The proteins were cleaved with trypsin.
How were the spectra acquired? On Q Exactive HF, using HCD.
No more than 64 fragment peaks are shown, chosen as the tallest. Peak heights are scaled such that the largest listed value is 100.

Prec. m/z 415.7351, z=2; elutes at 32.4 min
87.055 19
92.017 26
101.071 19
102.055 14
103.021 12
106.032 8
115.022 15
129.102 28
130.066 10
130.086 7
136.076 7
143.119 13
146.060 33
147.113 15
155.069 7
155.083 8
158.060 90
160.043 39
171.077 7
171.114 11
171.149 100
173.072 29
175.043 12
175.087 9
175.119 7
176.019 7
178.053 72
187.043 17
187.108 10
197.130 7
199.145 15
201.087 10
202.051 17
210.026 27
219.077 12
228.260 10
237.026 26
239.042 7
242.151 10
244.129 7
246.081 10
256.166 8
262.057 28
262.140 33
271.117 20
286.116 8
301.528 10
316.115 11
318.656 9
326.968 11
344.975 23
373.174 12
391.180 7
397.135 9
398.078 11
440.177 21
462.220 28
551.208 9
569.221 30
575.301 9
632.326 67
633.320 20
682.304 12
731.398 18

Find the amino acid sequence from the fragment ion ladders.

For the precursor at m/z 415.7351 in charge state 2+, the neutral mass is 829.456 Da.

y fragments, read from the C-terminus, starting with one water and one proton (19.018):
y1 147.113: +128.095 = K
y2 262.140: +115.027 = D
y3 391.180: +129.040 = E
y4 462.220: +71.040 = A
y5 575.301: +113.081 = L/I
y6 632.326: +57.025 = G
y7 731.398: +99.072 = V
From the end of the y ladder to the whole peptide (MH+): 99.06 = V

Start at 1.007 (a proton) and follow the b series from the N-terminus:
b2 199.145: +198.138 = a gap consistent with V + V
b3 256.166: +57.021 = G

matched_peptide = VVGIAEDK; calculated_mass = 829.455 Da. Note that the steps do not separate L from I.

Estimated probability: 99%
Peak assignments: y1 at 147.113, y2 at 262.140, y3 at 391.180, y4 at 462.220, y5 at 575.301, y6 at 632.326, y7 at 731.398, b2 at 199.145, b3 at 256.166, y1-H2O at 129.102, y1-NH3 at 130.086, y2-H2O at 244.129, y3-H2O at 373.174, a2 at 171.149, GIA internal at 242.151, AED internal at 316.115, immonium E at 102.055